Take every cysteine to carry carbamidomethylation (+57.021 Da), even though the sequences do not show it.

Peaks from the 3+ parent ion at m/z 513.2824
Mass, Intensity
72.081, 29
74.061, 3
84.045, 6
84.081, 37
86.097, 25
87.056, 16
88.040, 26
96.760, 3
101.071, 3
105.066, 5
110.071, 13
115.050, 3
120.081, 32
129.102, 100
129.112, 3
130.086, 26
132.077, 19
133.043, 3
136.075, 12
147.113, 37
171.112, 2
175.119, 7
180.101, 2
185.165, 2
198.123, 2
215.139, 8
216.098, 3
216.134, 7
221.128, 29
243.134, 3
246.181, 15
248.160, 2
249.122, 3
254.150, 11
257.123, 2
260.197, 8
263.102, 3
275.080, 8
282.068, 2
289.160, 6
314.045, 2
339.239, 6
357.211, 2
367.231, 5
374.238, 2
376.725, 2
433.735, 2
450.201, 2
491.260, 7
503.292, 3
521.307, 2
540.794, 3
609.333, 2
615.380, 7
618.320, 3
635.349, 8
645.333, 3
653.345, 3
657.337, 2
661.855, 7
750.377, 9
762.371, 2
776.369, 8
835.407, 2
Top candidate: SKELVDNHGQALVK
Assignment confidence: 99%
Mods: none
Precursor error: -0.4 ppm
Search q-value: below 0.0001
Protein: Importin N-terminal domain-containing protein (TRIADDRAFT_54772, B3RSY5)
Location: 828-841
Residues the ladder does not order: S1-K2, E3-L4, D6-N7, G9-L12
Identified fragments:
  129.102 y(1)-H2O
  84.081 immonium K-NH3
  147.113 y(1)
  72.081 immonium V
  88.040 immonium D
  130.086 y(1)-NH3
  86.097 immonium L/I
  87.056 immonium N
  246.181 y(2)
  110.071 immonium H
  661.855 y(12)^2
  216.134 b(2)
  615.380 y(6)
  491.260 y(9)^2
  84.045 immonium E-H2O
  74.061 y(1)^2
  540.794 y(10)^2
  101.071 immonium Q
  653.345 y(12)-NH3^2
  376.725 y(7)^2
  257.123 internal GQA
  198.123 b(2)-H2O
Further peaks fit a co-eluting peptide: NCDNFQVK, 2+, precursor 512.73. Ions: b(2) 275.080, y(3) 374.238, y(4) 521.307, y(5) 635.349, y(6) 750.377

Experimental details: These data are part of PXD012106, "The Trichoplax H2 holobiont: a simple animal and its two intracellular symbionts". Source species: Trichoplax sp. H2. The sample: material: whole animals. The digesting enzyme was trypsin. The instrument in this experiment was Q Exactive; ions were fragmented by HCD.